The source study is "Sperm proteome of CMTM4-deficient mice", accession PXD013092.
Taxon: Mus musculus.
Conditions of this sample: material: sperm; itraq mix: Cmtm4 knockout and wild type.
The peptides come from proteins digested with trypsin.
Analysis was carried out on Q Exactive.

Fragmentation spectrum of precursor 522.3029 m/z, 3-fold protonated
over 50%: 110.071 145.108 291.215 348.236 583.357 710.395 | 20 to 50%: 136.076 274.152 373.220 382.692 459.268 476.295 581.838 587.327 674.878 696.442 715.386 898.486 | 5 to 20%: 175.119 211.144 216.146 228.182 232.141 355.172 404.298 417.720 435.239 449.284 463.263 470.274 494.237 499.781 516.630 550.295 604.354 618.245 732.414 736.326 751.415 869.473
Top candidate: (+144.10)-EVPLIHQQQGK(+144.10) (very likely)
Formula: C64[13C]6H117N19[15N]2O19; Theoretical neutral mass: 1563.8977 Da; Precursor error: -6.9 ppm; Bond coverage: 10 of 10; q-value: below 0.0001; Order taken from the database: none
Marked peaks:
- 110.071: Imm-H
- 145.108: tag ion
- 211.144: int PL
- 274.152: b(1)
- 291.215: y(1)
- 348.236: y(2)
- 373.220: b(2)
- 435.239: y(6) 2+
- 459.268: y(3)-NH3
- 470.274: b(3)
- 476.295: y(3)
- 516.630: precursor-NH3 3+
- 583.357: b(4)
- 587.327: y(4)-NH3
- 604.354: y(4)
- 696.442: b(5)
- 715.386: y(5)-NH3
- 732.414: y(5)
- 869.473: y(6)